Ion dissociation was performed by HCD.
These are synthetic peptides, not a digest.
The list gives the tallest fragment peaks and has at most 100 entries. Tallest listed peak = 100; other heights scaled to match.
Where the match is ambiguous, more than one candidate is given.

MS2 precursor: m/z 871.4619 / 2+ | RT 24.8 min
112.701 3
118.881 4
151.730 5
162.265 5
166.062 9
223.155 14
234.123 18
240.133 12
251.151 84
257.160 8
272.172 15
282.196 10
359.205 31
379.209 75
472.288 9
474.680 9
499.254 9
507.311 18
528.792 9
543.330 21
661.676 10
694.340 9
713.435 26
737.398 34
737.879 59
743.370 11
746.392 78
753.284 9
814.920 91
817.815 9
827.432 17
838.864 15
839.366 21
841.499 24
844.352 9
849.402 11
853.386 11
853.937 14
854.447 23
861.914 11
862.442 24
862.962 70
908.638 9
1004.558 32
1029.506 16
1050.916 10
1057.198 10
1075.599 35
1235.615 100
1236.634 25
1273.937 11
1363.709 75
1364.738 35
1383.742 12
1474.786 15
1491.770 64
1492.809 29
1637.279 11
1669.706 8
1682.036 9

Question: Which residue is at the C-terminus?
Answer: Residue: arginine (R).

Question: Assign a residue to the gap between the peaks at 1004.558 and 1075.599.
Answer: Subtraction gives 71.041, which matches the residue mass of alanine (A) (71.037).

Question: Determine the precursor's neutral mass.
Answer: Applying (m/z − 1.00728) × 2 yields 1740.909 Da.

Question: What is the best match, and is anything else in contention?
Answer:
- LHQKC[+57.0215]AYQGLALSPR, secure, 99%

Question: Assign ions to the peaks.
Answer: 272.172 (y2 +PR); 359.205 (y3 +S); 472.288 (y4 +L); 543.330 (y5 +A); 713.435 (y7 +GL); 841.499 (y8 +Q); 1004.558 (y9 +Y); 1075.599 (y10 +A); 1235.615 (y11 +C[+57.0215]); 1363.709 (y12 +K); 1491.770 (y13 +Q); 746.392 (y13^2); 814.920 (y14^2 +H); 251.151 (b2 +LH); 379.209 (b3 +Q); 507.311 (b4 +K); 1029.506 (b8); 1383.742 (b12); 737.398 (y13-18^2); 737.879 (y13-17^2); 223.155 (a2); 862.442 (prec-18^2); 862.962 (prec-17^2); 257.160 (internal QK)

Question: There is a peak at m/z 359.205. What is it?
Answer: The annotation at m/z 359.205 is y3, which stands for the last 3 residues (SPR), charge 1+.

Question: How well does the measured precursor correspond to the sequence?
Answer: The expected m/z is 871.4620, making the error -0.1 ppm.

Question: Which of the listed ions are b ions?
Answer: b2, b3, b4, b8 and b12.

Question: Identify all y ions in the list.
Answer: y2, y3, y4, y5, y7, y8, y9, y10, y11, y12, y13 and y14.